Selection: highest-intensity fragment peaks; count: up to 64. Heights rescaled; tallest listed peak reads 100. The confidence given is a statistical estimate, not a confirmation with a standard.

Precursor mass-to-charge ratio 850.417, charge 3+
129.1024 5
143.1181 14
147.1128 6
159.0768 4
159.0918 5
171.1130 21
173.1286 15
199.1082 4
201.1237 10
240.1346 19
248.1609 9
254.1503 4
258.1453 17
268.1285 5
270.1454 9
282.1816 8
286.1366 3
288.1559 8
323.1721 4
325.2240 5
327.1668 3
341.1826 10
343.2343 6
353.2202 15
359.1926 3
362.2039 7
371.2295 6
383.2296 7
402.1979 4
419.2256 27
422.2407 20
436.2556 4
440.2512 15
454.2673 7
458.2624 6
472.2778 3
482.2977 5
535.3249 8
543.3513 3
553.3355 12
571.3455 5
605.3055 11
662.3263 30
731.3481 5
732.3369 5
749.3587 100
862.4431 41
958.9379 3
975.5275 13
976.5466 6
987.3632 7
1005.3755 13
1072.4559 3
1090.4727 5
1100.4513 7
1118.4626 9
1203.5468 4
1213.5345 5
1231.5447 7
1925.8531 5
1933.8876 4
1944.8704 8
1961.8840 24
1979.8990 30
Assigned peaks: 147.11 -> y1; 248.16 -> y2; 362.20 -> y3; 402.20 -> y7²⁺; 159.08 -> b2; 129.10 -> y1-H2O; 286.14 -> y5-NH3²⁺; 254.15 -> b3-H2O
Candidate: GTININIQSFGNDDRTNTEPNTK, high, 90%
Monoisotopic mass: 2548.2154 Da
Bonds covered: 5 of 22
Species: Homo sapiens
Measured neutral mass: 2548.229 Da
Residues the ladder does not order: G1-T2, I3-T16, N17-P20

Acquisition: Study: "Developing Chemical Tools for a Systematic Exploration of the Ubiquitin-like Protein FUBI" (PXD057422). Origin (species): Homo sapiens. Sample details: strain: HEK293T; material: cell lysate pulldown; extract: neutravidin affinity pulldown. Proteolytic enzyme: trypsin. Spectra were acquired on Orbitrap Exploris 480. Where isotope peaks gave a fragment's charge, it was converted to its singly charged m/z.